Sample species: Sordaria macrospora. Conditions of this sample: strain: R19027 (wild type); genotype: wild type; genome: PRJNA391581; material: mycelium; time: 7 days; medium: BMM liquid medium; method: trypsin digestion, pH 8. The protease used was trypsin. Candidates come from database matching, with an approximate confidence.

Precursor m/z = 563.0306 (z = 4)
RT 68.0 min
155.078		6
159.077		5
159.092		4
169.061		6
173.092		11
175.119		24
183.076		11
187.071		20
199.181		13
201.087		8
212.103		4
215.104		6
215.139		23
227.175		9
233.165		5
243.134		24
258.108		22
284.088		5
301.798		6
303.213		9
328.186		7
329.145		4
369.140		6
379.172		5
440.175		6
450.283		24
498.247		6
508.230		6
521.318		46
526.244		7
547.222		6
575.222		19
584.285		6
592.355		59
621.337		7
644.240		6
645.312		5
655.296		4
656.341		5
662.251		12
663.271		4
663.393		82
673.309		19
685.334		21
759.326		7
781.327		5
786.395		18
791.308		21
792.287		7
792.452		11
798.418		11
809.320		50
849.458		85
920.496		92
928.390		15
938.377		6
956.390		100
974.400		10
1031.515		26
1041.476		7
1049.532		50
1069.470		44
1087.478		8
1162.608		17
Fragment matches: 159.077 [a2], 169.061 [b2-H2O], 173.092 [internal EA-CO], 175.119 [y1], 183.076 [internal EA-H2O], 187.071 [b2], 199.181 [internal LL-CO], 201.087 [internal EA], 215.139 [internal LE-CO], 227.175 [internal LL], 243.134 [internal LE], 258.108 [internal EAG], 284.088 [b3-H2O], 303.213 [y2], 329.145 [internal AGEA], 379.172 [internal PGHS], 450.283 [y3], 521.318 [y4], 526.244 [internal PGHSF], 575.222 [b6-H2O], 592.355 [y5], 662.251 [b7-H2O], 663.393 [y6], 673.309 [internal PGHSFF], 809.320 [b8-H2O], 849.458 [y8], 920.496 [y9], 956.390 [b9-H2O], 974.400 [b9], 1031.515 [y10-H2O], 1049.532 [y10], 1069.470 [b10-H2O], 1087.478 [b10], 1162.608 [y11]
Peptide candidates:
#1 EGDPGHSFFLLEAGEAAAFKR (99%)
Monoisotopic mass: 2248.0913 Da; Matched intensity: 80%; Cleavages seen: 12 of 20; Protein: cAMP-dependent protein kinase regulatory subunit (SMACR_03233, A0A8S9A2G6); Residues: 291-311; Taxon: Sordaria macrospora